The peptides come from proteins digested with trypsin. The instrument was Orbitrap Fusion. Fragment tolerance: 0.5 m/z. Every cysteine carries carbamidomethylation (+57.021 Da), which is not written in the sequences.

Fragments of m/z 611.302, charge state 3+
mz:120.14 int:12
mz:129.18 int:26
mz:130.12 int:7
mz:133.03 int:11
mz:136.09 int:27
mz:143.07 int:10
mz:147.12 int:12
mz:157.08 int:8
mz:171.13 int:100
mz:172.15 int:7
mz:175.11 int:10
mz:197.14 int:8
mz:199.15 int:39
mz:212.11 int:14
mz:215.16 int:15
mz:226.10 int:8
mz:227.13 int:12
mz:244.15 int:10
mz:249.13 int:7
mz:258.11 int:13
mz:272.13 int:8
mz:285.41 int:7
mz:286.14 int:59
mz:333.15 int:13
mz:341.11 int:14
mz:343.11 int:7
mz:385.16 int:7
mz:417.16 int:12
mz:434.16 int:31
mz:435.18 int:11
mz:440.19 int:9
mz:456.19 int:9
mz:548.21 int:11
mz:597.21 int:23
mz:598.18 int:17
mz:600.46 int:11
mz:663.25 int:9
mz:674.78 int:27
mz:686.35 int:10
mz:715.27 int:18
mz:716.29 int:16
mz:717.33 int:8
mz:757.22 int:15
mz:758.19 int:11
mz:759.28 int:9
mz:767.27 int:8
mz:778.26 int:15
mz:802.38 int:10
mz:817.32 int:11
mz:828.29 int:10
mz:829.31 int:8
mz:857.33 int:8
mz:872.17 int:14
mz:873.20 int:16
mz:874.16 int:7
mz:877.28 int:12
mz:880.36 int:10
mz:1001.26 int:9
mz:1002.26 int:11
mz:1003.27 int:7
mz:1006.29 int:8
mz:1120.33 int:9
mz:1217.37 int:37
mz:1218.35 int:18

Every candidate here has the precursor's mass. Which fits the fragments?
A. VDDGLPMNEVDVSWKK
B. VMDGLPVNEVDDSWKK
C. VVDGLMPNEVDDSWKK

Candidate C. In terms of matched b and y ions, the counts are 4 for A, 8 for B and 11 for C.

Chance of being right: 99%
Interpreted peaks:
m/z 147.12: y1
m/z 548.21: y4
m/z 663.25: y5
m/z 778.26: y6
m/z 877.28: y7
m/z 1006.29: y8
m/z 1120.33: y9
m/z 1217.37: y10
m/z 674.78: y11^2+
m/z 817.32: y14^2+
m/z 199.15: b2
m/z 686.35: b13^2+
m/z 258.11: y2-17
m/z 597.21: b6-18
m/z 171.13: a2
m/z 286.14: a3
m/z 343.11: a4
m/z 456.19: a5
m/z 1218.35: y10 iso1